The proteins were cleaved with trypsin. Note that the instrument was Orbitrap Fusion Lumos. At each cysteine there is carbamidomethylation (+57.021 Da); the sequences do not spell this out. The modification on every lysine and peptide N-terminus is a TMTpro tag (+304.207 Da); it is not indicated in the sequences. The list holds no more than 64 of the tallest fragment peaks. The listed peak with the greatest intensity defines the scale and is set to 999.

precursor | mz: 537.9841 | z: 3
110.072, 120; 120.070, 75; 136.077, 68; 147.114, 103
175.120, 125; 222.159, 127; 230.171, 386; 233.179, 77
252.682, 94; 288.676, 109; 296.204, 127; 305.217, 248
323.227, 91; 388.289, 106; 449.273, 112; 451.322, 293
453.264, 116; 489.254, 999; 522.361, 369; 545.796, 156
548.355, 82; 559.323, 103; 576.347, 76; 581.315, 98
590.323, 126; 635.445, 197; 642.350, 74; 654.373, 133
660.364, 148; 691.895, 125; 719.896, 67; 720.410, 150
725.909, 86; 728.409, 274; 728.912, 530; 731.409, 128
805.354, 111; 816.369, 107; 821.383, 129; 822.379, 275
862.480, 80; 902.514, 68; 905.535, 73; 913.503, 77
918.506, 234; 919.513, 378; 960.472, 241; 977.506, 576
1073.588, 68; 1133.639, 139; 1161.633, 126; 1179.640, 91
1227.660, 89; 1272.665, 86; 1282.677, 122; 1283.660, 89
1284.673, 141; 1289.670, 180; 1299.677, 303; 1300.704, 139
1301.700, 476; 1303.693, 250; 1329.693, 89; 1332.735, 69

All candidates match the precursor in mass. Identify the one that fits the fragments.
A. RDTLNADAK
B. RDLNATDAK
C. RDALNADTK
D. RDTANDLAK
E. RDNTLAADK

RDTANDLAK (D). For the b and y ions, the match counts are 7 for A, 7 for B, 5 for C, 11 for D and 5 for E.

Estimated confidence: firm, 99%
Peak annotations:
b2²⁺: 288.676
whole tag: 305.217
y1: 451.322
b6²⁺: 489.254
y2: 522.361
b7²⁺: 545.796
a2: 548.355
b2-NH3: 559.323
b2: 576.347
b8²⁺: 581.315
y3: 635.445
b3-NH3: 660.364
b4-NH3: 731.409
b5: 862.480
b6-NH3: 960.472
b6: 977.506
b8: 1161.633